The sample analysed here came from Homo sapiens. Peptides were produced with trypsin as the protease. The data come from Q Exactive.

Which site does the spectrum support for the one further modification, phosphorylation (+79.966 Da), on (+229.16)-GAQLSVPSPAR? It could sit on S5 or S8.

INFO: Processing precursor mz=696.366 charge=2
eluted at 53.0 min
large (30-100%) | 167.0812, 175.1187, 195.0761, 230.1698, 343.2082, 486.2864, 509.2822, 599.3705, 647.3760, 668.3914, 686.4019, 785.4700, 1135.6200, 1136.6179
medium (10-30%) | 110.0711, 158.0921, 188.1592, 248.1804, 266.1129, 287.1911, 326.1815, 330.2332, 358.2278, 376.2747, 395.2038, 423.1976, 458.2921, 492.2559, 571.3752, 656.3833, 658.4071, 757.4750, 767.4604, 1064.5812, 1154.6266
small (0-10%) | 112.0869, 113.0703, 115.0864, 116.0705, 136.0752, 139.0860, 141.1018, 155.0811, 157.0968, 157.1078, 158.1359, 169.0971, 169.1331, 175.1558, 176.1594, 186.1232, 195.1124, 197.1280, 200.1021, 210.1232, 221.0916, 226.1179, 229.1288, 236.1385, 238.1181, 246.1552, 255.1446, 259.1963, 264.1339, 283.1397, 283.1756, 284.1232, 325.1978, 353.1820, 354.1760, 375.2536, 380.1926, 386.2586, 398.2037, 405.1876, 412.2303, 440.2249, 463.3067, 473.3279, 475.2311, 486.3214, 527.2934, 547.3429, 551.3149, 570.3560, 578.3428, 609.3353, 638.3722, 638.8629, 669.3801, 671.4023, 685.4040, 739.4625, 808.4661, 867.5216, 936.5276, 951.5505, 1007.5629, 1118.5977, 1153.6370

S8 bears the modification, and the peptide is (+229.16)-GAQLSVPS(+79.97)PAR. Fits S8, not S5: b5 at 686.4019 and b6 at 785.4700.

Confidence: 0.99
Peak identities:
* 686.4019 = b5
* 647.3760 = parent-H3PO4²⁺
* 230.1698 = cleaved tag
* 175.1187 = y1
* 486.2864 = b3
* 509.2822 = y5-H3PO4
* 599.3705 = b4
* 343.2082 = y3
* 785.4700 = b6
* 668.3914 = b5-H2O
* 358.2278 = b2
* 757.4750 = a6
* 287.1911 = b1
* 658.4071 = a5
* 767.4604 = b6-H2O
* 330.2332 = a2
* 571.3752 = a4
* 158.0921 = y1-NH3
* 326.1815 = y3-NH3
* 458.2921 = a3
* 112.0869 = immonium R-NH3
* 936.5276 = y9-H3PO4
* 808.4661 = y8-H3PO4
* 259.1963 = a1
* 169.1331 = int(VP-CO)
* 1007.5629 = y10-H3PO4
* 141.1018 = int(PA-CO)
* 229.1288 = y2-NH3
* 169.0971 = int(PA)
* 951.5505 = b8-H3PO4
* 200.1021 = int(AQ)
* 412.2303 = y4-H3PO4
* 325.1978 = y3-H2O
* 255.1446 = y5-H3PO4²⁺
* 197.1280 = int(VP)
* 246.1552 = y2
* 157.1078 = y1-H2O
* 669.3801 = b5-NH3